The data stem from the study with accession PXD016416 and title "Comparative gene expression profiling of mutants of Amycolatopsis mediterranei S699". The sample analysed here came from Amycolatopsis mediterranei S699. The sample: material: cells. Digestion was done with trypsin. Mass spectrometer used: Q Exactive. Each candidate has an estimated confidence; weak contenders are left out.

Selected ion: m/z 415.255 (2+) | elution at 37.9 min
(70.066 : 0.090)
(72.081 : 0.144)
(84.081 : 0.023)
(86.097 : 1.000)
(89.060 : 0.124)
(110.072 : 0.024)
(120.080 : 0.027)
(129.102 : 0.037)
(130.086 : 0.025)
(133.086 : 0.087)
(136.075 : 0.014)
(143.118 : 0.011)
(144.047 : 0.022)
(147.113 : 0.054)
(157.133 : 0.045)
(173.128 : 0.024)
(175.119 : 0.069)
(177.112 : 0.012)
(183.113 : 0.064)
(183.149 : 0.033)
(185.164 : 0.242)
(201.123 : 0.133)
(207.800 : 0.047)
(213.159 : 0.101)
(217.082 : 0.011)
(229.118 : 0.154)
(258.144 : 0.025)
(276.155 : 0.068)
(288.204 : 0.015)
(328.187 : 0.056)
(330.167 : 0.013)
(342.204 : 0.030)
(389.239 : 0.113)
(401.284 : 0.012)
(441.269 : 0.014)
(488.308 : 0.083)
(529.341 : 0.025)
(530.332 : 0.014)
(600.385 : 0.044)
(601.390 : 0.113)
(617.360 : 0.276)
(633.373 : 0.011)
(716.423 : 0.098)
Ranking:
* LDIVLEK, 99%
PTMs: none; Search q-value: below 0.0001; Protein's organism: Amycolatopsis mediterranei; Observed mass: 828.495 Da; Residues the ladder does not order: none
Peak annotations: {"V immonium": 72.08, "K-NH3 immonium": 84.08, "L/I immonium": 86.10, "y1-H2O": 129.10, "y1-NH3": 130.09, "y1": 147.11, "int(IV-CO)": 185.16, "a2": 201.12, "int(IV)": 213.16, "b2": 229.12, "y2-H2O": 258.14, "y2": 276.16, "int(DIV)": 328.19, "b3": 342.20, "y3": 389.24, "b4": 441.27, "y4": 488.31, "y5": 601.39, "y6": 716.42}